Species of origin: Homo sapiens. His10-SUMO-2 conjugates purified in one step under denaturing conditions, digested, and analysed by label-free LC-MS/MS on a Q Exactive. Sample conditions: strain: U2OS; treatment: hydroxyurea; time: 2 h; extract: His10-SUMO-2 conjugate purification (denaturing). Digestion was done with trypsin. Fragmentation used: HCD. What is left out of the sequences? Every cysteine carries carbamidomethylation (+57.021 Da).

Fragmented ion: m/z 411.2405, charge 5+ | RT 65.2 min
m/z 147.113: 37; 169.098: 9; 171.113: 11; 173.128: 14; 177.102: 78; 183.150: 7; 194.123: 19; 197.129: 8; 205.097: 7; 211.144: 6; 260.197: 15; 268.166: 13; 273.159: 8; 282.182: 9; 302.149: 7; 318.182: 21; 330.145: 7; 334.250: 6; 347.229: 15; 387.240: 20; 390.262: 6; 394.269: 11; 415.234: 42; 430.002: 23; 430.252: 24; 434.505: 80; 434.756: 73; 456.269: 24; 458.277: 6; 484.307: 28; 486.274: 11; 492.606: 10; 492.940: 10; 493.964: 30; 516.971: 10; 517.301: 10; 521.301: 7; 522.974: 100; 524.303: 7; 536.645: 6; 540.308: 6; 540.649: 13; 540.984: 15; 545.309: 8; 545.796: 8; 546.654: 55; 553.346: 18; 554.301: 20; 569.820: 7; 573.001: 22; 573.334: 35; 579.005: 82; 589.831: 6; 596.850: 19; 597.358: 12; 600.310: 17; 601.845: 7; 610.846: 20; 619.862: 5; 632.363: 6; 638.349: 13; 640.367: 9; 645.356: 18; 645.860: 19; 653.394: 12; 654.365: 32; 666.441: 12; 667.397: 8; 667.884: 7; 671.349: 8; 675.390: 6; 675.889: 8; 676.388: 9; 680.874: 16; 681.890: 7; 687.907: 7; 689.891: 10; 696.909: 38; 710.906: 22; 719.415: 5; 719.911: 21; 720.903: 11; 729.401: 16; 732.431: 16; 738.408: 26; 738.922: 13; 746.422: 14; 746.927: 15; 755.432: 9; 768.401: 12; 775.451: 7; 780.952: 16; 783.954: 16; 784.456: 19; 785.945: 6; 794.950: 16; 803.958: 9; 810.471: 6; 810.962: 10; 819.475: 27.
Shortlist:
1) LGFPASLQRDLTRHISLK (firm, 99%)
PTMs: none; Theoretical neutral mass: 2051.1640 Da; Error: +1.0 ppm; Share of listed intensity explained: 35%; Bonds covered: 10 of 17; Protein: Zinc finger protein 106 (ZNF106, Q9H2Y7); Location: 722-739; Organism: Homo sapiens; Measured neutral mass: 2051.166 Da; Residues whose order the peaks leave open: L1-G2, Q8-D10, L11-I15
Peak labels: y1 (147.113); b2 (171.113); y2 (260.197); int. GFP (302.149); b3 (318.182); y3 (347.229); a4 (387.240); b4 (415.234); y11³⁺ (456.269); a5 (458.277); y8²⁺ (484.307); b5 (486.274); y12³⁺ (493.964); y13³⁺ (522.974); y14³⁺ (546.654); y15³⁺ (579.005); y11-NH3²⁺ (675.390); y11-NH3²⁺+i (675.889); y11-NH3²⁺+2i (676.388); y13-NH3²⁺ (775.451); y13²⁺ (783.954); y13²⁺+i (784.456); y14-H2O²⁺ (810.471); y14-NH3²⁺ (810.962); y14²⁺ (819.475)